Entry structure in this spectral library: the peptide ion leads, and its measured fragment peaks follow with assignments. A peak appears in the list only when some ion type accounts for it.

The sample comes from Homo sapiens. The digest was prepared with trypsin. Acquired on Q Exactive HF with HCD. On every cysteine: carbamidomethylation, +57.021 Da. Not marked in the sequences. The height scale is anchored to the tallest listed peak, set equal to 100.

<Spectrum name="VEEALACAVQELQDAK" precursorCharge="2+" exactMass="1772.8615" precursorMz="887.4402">
<mz>129.102 147.113 185.129 201.087 201.123 218.150 229.118 232.075 258.109 259.092 296.160 303.112 312.119 314.171 330.129 331.141 333.177 357.178 358.161 371.194 402.177 411.186 428.215 429.198 444.213 461.236 514.285 542.285 574.320 613.322 685.349 703.362 813.412 814.396 831.421 844.386 930.488 1001.525 1161.557 1232.593 1345.679 1416.718</mz>
<intensity>12 13 14 20 44 22 79 8 10 14 10 8 19 18 48 14 20 11 53 11 9 8 9 48 19 30 9 15 39 11 9 32 10 32 42 8 44 49 80 100 26 13</intensity>
<assignment>"y1-H2O" "y1" "internal AL" "internal EA" "a2" "y2" "b2" "internal AC" "internal QE" "internal EE" "internal EAL-H2O" "internal ACA" "internal EEA-H2O" "internal EAL" "internal EEA" "internal CAV" "y3" "internal VQE" "b3" "internal QEL" "internal ACAV" "b4-H2O" "internal AVQE" "b4" "y4-NH3" "y4" "a5" "b5" "y5" "b6" "y6-H2O" "y6" "y7-H2O" "y7-NH3" "y7" "b8" "y8" "y9" "y10" "y11" "y12" "y13"</assignment>
</Spectrum>
Estimated confidence: 0.99

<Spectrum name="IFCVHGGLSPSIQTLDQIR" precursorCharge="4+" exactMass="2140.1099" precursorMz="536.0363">
<mz>158.093 167.081 175.119 185.092 228.134 233.165 244.093 261.161 288.203 357.177 416.262 421.190 428.238 531.289 644.372 745.420 771.360 855.465 856.457 873.478 884.447 953.464 971.474 1137.550</mz>
<intensity>9 13 32 13 7 29 12 11 9 7 45 10 15 70 52 100 18 28 46 22 20 29 29 18</intensity>
<assignment>"y1-NH3" "internal SP-H2O" "y1" "internal SP" "internal GGL" "a2" "internal DQ" "b2" "y2" "internal LDQ" "y3" "b3" "y7-H2O++" "y4" "y5" "y6" "b7" "y7-H2O" "y7-NH3" "y7" "b8" "b9-H2O" "b9" "b11-H2O"</assignment>
</Spectrum>
Estimated confidence: 0.99